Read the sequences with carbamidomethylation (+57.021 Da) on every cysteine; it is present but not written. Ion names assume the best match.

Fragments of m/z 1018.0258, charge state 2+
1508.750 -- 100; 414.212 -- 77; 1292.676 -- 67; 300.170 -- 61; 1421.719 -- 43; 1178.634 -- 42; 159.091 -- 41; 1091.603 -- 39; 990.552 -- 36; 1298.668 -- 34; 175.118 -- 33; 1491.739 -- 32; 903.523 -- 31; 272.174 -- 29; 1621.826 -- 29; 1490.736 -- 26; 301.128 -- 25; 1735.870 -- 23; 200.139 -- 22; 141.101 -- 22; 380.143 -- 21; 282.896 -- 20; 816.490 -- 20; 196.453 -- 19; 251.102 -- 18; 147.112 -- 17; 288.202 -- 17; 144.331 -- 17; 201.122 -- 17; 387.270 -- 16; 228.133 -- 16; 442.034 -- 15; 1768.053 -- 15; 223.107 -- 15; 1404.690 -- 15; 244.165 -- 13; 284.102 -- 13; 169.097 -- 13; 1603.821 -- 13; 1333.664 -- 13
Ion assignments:
- 175.118: y1 +R
- 288.202: y2 +L
- 387.270: y3 +V
- 816.490: y7
- 903.523: y8 +S
- 990.552: y9 +S
- 1091.603: y10 +T
- 1178.634: y11 +S
- 1292.676: y12 +N
- 1421.719: y13 +E
- 1508.750: y14 +S
- 1621.826: y15 +L
- 1735.870: y16 +N
- 300.170: b2 +IW
- 414.212: b3 +N
- 1404.690: y13-NH3
- 1490.736: y14-H2O
- 1603.821: y15-H2O
- 272.174: a2
- 200.139: internal-NL-CO
- 201.122: internal-LS
- 228.133: internal-NL
- 301.128: internal-WN
- 159.091: imm(W)
- 1491.739: y14-H2O isotope
Call: IWNLSENSTSSSTQLVLR, 99%
Modifications: none
Formula: C87H143N25O31
Monoisotopic mass: 2034.0382 Da
Error: -0.6 ppm
Bond coverage: 13 of 17
Taxon: Sparus aurata
Order taken from the database: I1-W2, S12-L15

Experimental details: Sample origin: Sparus aurata. Gilthead seabream were exposed to mild and more intense levels of different stressors (overcrowding, repeated net-handling, hypoxia) in triplicate tanks, with four fish per tank sampled. Skin mucus proteomes were profiled by shotgun proteomics to find minimally invasive stress biomarkers and stress-related pathway changes. Recorded for this sample: material: skin mucus; treatment: hypoxia. The peptides come from proteins digested with trypsin. Instrument = Q Exactive.